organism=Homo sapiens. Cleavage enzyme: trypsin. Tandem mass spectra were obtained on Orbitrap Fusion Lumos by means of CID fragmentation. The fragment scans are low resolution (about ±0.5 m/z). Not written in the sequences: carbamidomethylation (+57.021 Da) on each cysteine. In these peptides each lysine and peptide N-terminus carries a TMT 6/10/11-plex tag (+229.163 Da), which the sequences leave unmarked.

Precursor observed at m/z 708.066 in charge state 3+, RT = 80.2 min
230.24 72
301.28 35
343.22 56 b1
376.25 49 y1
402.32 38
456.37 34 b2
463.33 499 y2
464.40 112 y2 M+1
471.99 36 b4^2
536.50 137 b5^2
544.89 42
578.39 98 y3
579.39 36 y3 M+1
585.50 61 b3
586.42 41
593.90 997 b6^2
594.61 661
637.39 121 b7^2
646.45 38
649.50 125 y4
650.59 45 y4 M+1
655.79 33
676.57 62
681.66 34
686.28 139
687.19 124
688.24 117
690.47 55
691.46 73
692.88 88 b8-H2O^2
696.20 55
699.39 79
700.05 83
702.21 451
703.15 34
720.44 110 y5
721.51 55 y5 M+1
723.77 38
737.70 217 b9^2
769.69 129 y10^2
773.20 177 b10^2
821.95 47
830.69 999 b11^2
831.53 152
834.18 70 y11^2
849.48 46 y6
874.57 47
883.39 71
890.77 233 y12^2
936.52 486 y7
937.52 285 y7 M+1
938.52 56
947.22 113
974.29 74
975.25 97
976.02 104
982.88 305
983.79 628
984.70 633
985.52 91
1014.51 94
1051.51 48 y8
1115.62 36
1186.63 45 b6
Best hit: LLEKEDSEAADSK (firm, 99%)
Chemical formula: C83[13C]12H159N18[15N]3O32 | Theoretical neutral mass: 2121.1774 Da | Matched intensity: 53% | Cleavages seen: 12 of 12 | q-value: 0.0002 | Protein's organism: Homo sapiens | Measured neutral mass: 2121.176 Da